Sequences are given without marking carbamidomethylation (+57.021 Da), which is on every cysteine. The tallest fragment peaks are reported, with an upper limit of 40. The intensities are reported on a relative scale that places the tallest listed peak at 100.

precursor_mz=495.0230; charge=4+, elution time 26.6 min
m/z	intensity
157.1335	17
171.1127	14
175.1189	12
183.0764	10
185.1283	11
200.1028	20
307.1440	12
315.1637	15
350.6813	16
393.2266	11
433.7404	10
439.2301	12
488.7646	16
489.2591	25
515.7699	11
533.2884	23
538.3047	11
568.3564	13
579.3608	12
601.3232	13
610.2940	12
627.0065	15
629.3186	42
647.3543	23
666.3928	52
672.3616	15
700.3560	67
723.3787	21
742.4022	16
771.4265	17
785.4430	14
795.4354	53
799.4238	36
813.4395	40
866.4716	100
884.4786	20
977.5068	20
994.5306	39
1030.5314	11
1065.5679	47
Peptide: VAARGLCAIAQAESLRYK 0.99
Modified residues: only the fixed ones | Formula: C85H145N27O25S | Theoretical neutral mass: 1976.0626 Da | Matched intensity: 56% | Cleavages seen: 9 of 17 | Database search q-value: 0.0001 | Observed mass: 1976.063 Da | Residues the ladder does not order: V1-A2, A3-L6, C7-A8, L15-K18
Assigned peaks: y4 579.3608, y5 666.3928, y6 795.4354, y7 866.4716, y7++ 433.7404, y8 994.5306, y9 1065.5679, y9++ 533.2884, b2 171.1127, b6 568.3564, b8 799.4238, y8-NH3 977.5068, y8-H2O++ 488.7646, y8-NH3++ 489.2591, a8 771.4265, internal-AI-CO 157.1335, internal-AI 185.1283, internal-AQ 200.1028

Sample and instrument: This one is from Drosophila melanogaster. Conditions of this sample: material: ovary; genotype: transgenic Zucchini-TurboID; treatment: bait: Zucchini-TurboID; extract: streptavidin-enriched biotinylated peptides. Digest: trypsin. The mass spectrometer used was Orbitrap Eclipse, with HCD as the fragmentation method.